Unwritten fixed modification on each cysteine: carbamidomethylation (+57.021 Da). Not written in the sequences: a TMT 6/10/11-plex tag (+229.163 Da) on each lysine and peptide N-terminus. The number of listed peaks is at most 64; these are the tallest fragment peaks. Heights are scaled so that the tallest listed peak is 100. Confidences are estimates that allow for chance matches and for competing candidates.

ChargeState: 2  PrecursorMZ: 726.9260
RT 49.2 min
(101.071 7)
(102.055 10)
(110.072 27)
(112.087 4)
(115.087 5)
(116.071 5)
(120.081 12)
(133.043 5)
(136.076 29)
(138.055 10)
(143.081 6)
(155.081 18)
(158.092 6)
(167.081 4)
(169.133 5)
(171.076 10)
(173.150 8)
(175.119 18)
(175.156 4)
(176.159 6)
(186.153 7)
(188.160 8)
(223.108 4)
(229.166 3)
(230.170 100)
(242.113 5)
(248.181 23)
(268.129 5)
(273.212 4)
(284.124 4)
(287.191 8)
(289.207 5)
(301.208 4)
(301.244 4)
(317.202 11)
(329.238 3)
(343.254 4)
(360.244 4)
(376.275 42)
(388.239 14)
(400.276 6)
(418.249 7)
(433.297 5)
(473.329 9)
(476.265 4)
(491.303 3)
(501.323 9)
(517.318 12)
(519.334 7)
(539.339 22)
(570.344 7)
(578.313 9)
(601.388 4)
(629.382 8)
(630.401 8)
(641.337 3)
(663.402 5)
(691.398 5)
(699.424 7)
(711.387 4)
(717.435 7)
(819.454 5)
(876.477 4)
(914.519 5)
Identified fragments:
376.275,y1
539.339,y2
711.387,y4
317.202,b1
388.239,b2
501.323,b3
629.382,b4
914.519,b7
289.207,a1
360.244,a2
473.329,a3
601.388,a4
101.071,immonium Q
136.076,immonium Y
230.170,whole tag
Possible sequences:
1. SAIQLGN[Deamidated]YK 0.98
Formula: C60[13C]8H111N13[15N]2O19; Precursor mass error: -1.1 ppm; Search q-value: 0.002; Precursor neutral mass: 1451.837 Da; Stretches of unproven order: G6-N7

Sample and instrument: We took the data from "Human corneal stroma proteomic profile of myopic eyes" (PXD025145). Sample organism: Homo sapiens. Cross-sectional case-control study comparing the corneal stroma proteome of eyes with low versus high myopia, using lenticules removed during small incision lenticule extraction surgery. Nine eyes per group were pooled into three mixtures per group, labelled with TMT and analysed together in one multiplex split into fractions; key proteins were validated by PRM. The digesting enzyme was trypsin. Fragmentation by HCD; spectra measured on Q Exactive.